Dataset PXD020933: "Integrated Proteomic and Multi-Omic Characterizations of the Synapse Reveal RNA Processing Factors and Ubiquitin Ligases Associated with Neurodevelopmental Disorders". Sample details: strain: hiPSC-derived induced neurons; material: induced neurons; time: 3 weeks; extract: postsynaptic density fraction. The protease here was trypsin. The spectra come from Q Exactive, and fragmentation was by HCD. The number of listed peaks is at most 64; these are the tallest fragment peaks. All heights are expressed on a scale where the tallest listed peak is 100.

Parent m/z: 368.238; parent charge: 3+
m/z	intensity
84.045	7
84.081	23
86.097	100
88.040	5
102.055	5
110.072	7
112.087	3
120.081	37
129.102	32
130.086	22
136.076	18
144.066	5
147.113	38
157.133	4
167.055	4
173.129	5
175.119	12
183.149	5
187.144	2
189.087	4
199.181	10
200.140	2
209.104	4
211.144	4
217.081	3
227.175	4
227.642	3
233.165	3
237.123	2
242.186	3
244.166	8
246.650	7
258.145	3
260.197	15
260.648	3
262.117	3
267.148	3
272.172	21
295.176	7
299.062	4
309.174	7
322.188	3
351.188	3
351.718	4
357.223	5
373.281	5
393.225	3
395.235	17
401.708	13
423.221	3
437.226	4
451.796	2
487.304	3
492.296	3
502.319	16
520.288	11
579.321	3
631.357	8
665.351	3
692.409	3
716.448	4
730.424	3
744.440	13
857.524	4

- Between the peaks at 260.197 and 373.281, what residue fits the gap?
  The residue matching the gap of 113.084 is leucine or isoleucine (L/I), residue mass 113.084.

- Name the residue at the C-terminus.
  Lysine, symbol K.

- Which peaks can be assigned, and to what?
  y1 at 147.11 | y2 at 260.20 | y3 at 373.28 | y3^2 at 187.14 | y7^2 at 451.80 | y8^2 at 502.32 | b3 at 357.22 | b4 at 520.29 | b4^2 at 260.65 | b5^2 at 309.17 | b6 at 730.42 | y1-18 at 129.10 | y1-17 at 130.09 | y2-18 at 242.19 | a2 at 173.13 | a4 at 492.30 | int PL-28 at 183.15 | int LI-28 at 199.18 | int PL at 211.14 | int LI at 227.18 | Imm-K-17 at 84.08 | Imm-L/I at 86.10 | Imm-R-17 at 112.09 | Imm-Y at 136.08

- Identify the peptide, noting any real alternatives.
  VTRYPLIIK
Posterior probability: 99%

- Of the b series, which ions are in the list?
  b3, b4, b5 and b6.

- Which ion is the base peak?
  The peak at m/z 86.097 is assigned to Imm-L/I, which represents the immonium ion of leucine or isoleucine.